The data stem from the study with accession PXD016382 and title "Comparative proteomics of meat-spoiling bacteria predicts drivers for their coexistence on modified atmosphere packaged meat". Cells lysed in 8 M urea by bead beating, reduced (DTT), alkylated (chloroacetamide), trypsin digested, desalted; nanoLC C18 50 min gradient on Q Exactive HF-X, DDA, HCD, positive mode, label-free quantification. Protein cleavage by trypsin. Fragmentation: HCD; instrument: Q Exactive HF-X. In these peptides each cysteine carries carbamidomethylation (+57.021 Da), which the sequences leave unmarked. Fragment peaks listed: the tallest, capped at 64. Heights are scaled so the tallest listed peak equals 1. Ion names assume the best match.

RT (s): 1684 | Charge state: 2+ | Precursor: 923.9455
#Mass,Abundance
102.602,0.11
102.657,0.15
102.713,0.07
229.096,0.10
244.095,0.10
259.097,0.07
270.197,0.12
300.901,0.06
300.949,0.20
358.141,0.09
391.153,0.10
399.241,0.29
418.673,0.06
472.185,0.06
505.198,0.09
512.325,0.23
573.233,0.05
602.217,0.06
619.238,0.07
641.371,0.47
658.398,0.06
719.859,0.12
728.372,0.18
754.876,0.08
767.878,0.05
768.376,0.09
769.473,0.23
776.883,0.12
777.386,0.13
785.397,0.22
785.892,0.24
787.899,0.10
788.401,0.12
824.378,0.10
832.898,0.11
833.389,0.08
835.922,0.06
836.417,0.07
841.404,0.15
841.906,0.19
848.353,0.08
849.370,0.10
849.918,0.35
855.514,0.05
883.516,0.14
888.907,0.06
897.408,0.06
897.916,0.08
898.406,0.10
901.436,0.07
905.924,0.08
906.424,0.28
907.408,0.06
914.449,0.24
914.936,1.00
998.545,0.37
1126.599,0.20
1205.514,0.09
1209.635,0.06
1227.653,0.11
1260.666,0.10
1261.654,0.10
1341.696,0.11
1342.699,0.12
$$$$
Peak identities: 391.153: y3 +NEE | 505.198: y4 +N | 619.238: y5 +N | 848.353: y7 +QT | 1205.514: y10 +KND | 270.197: b2 +RI | 399.241: b3 +E | 512.325: b4 +L | 641.371: b5 +E | 769.473: b6 +K | 883.516: b7 +N | 998.545: b8 +D | 1126.599: b9 +Q | 1227.653: b10 +T | 1341.696: b11 +N | 728.372: b12(2+) +N | 785.397: b13(2+) +N | 849.918: b14(2+) +E | 259.097: y2-H2O | 602.217: y5-NH3 | 1209.635: b10-H2O | 719.859: b12-NH3(2+) | 776.883: b13-NH3(2+) | 841.404: b14-NH3(2+) | 855.514: a7 | 914.449: p-H2O(2+) | 914.936: p-NH3(2+) | 229.096: internal NN | 244.095: internal DQ | 358.141: internal NDQ | 472.185: internal NNNE | 777.386: b13-NH3(2+) isotope | 841.906: b14-NH3(2+) isotope | 1342.699: b11 isotope
Call: RIELEKNDQTNNNEE as its M+1 isotope
Chance of being right: 90%
Molecular formula: C73H120N24O32; Monoisotopic mass: 1844.8500 Da; Share of listed intensity explained: 67%; Backbone bonds with an ion: 13 of 14; Neutral mass: 1845.876 Da (M+1 peak); Order taken from the database: R1-I2